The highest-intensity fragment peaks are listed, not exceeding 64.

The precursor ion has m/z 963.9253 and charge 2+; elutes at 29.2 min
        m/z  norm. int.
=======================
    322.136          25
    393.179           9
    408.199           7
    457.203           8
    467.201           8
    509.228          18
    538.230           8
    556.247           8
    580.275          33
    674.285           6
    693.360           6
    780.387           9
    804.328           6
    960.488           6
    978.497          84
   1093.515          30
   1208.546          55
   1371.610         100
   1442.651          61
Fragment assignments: 408.199 [y3+ +C[+71.0371]SK], 580.275 [y5+ +AT], 693.360 [y6+ +I], 780.387 [y7+ +S], 978.497 [y9+ +PT], 1093.515 [y10+ +D], 1208.546 [y11+ +D], 1371.610 [y12+ +Y], 1442.651 [y13+ +A], 322.136 [b3+ +AYS], 556.247 [b5+ +YA], 960.488 [y9-H2O+], 467.201 [b4-H2O+], 538.230 [b5-H2O+]
Best hit: AYSYAYDDPTSIATC[+71.0371]SK (70%)
Observed mass: 1925.836 Da

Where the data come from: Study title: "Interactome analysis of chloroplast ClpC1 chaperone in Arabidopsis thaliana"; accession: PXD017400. The sample was obtained from Arabidopsis thaliana. In vivo substrate trapping of the chloroplast chaperone CLPC1 in Arabidopsis thaliana. Rosette leaf extracts from plants expressing STREPII-tagged CLPC1 wild type or a Walker B trap mutant were affinity purified and analysed by gel-slice LC-MS/MS to find enriched interactors. Experimental condition: material: rosette leaf, StrepTactin affinity eluate. Proteins were subjected to digestion with trypsin. Measurements were performed with Q Exactive as the instrument.